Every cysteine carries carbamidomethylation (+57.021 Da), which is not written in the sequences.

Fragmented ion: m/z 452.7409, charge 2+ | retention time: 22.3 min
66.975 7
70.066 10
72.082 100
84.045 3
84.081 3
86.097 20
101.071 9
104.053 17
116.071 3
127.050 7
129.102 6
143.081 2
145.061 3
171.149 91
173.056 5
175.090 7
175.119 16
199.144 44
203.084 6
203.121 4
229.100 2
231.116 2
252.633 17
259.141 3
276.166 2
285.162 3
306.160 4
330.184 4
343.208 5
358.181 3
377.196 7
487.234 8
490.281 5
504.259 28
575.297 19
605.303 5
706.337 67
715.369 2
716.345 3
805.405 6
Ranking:
* VVMAPMTR [0.99]
Modifications: none
Theoretical neutral mass: 903.4670 Da
Mass error: +0.2 ppm
Intensity explained: 81%
Neutral mass: 903.467 Da
Order not fixed by the main ion series: P5-M6
Ions assigned: 70.066 imm P, 72.082 imm V, 104.053 imm M, 171.149 a2, 175.090 internal MA-CO, 175.119 y1, 199.144 b2, 203.084 internal MA, 203.121 internal VM-CO, 229.100 internal PM, 231.116 internal VM, 252.633 y4++, 259.141 y2-NH3, 276.166 y2, 330.184 b3, 487.234 y4-NH3, 504.259 y4, 575.297 y5, 706.337 y6, 805.405 y7

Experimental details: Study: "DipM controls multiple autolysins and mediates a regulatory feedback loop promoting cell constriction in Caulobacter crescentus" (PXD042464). Species of origin: Caulobacter vibrioides. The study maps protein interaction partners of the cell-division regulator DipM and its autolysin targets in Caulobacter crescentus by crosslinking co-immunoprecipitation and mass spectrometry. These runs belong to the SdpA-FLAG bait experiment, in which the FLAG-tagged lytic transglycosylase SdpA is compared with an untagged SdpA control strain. The sample: strain: NA1000 derivative; material: cells; extract: anti-FLAG co-immunoprecipitation after formaldehyde crosslinking. Proteins were cut into peptides with trypsin. Precursors were fragmented using HCD; instrument: Q Exactive Plus.